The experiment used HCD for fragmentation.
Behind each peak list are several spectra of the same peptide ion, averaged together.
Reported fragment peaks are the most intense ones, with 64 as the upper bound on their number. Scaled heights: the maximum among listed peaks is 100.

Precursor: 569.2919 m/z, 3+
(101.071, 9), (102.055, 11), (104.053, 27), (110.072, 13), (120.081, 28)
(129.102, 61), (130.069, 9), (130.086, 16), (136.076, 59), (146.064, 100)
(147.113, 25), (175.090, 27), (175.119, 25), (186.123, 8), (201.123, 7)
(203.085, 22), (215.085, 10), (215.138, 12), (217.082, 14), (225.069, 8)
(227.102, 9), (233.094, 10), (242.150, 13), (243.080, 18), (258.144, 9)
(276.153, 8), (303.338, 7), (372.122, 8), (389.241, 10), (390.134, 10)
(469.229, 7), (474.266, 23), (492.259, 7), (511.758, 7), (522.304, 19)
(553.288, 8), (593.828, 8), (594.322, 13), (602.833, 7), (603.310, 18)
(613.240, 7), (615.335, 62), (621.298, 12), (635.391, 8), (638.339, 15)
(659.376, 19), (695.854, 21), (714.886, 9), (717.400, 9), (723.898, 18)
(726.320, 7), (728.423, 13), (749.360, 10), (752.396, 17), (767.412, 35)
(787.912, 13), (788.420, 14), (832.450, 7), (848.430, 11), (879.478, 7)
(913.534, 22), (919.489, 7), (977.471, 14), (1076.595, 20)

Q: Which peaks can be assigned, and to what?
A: y1+ +R = 175.119, y4+ +SVM = 492.259, y5+ +E = 621.298, y6+ +Q = 749.360, y7+ +V = 848.430, y8+ +E = 977.471, y9++ +K = 553.288, y11++ +GL = 638.339, y12++ +D = 695.854, y13++ +I = 752.396, y14++ +A = 787.912, b2+ +MA = 203.085, a2+ = 175.090, Q immonium = 101.071, E immonium = 102.055, M immonium = 104.053, y14++ M+1 = 788.420

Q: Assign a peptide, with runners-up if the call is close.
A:
* MAIDGLKEVQESVMR (0.99)

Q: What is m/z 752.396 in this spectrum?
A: The signal at m/z 752.396 is annotated y13++: the last 13 residues (IDGLKEVQESVMR), charge 2+.

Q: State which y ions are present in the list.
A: y1, y4, y5, y6, y7, y8, y9, y11, y12, y13 and y14.

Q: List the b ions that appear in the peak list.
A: b2.